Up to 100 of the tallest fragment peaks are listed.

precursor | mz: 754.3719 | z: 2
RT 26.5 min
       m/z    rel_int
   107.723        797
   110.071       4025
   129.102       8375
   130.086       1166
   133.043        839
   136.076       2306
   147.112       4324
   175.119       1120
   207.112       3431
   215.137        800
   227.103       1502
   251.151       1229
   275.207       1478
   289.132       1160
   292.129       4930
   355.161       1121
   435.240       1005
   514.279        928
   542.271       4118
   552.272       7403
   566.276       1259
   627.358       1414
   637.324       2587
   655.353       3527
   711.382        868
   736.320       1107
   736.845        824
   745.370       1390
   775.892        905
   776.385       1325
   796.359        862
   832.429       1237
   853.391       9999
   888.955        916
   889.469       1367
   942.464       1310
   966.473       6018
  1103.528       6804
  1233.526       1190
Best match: AYGIHLGTEMC[Carbamidomethyl]KK - 99%
Modified residues: carbamidomethylation on C11; Formula: C65H106N18O19S2; Precursor mass error: -2.0 ppm; Share of listed intensity explained: 86%; Bonds covered: 10 of 12; Neutral mass: 1506.729 Da
Identified fragments:
m/z 147.112: y1
m/z 275.207: y2
m/z 435.240: y3
m/z 566.276: y4
m/z 796.359: y6
m/z 853.391: y7
m/z 966.473: y8
m/z 1103.528: y9
m/z 552.272: y9++
m/z 637.324: y11++
m/z 292.129: b3
m/z 542.271: b5
m/z 655.353: b6
m/z 942.464: b9
m/z 1233.526: b11
m/z 129.102: y1-H2O
m/z 130.086: y1-NH3
m/z 207.112: a2
m/z 514.279: a5
m/z 627.358: a6
m/z 745.370: precursor-H2O++
m/z 251.151: internal IH
m/z 289.132: internal C[Carbamidomethyl]K
m/z 110.071: immonium H
m/z 133.043: immonium C(cam)
m/z 136.076: immonium Y

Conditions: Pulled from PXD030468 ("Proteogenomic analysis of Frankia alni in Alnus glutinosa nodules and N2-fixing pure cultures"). Sample conditions: organism: Frankia alni; strain: ACN14a. The enzyme used for digestion was trypsin. Which instrument? Q Exactive HF.